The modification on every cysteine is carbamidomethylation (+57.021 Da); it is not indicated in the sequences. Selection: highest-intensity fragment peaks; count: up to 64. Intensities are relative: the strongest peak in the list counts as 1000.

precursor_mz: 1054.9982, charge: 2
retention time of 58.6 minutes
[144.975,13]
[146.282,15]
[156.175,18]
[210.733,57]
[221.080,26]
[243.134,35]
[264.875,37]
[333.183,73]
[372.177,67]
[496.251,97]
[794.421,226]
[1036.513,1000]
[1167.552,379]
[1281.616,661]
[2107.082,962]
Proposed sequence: ELEVEVENMGGQLNAYTGR, good, 90%
Precursor mass error: -1.2 ppm; Intensity explained: 69%; Bonds covered: 8 of 18; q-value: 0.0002; Species: Chlamydomonas reinhardtii; Neutral mass: 2107.982 Da; Stretches of unproven order: E1-L2, V4-E7, G10-Q12, L13-A15, T17-R19
Assigned peaks:
333.183	y3
496.251	y4
794.421	y7
1036.513	y10
1167.552	y11
1281.616	y12
243.134	b2
372.177	b3

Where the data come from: Origin (species): Chlamydomonas reinhardtii. The study examines how UV-B exposure changes the proteome of the green alga Chlamydomonas reinhardtii, with attention to photoprotection and light-harvesting complex proteins. Cells were exposed to UV-B or kept under a UV-B-blocking filter, both under dim white light, for 16 h, in three biological replicates each. Experimental condition: material: cells, membrane-enriched pellet; treatment: UV-B; time: 16 h; medium: High Salt Medium. Digestion: trypsin. For these measurements the instrument was Q Exactive HF.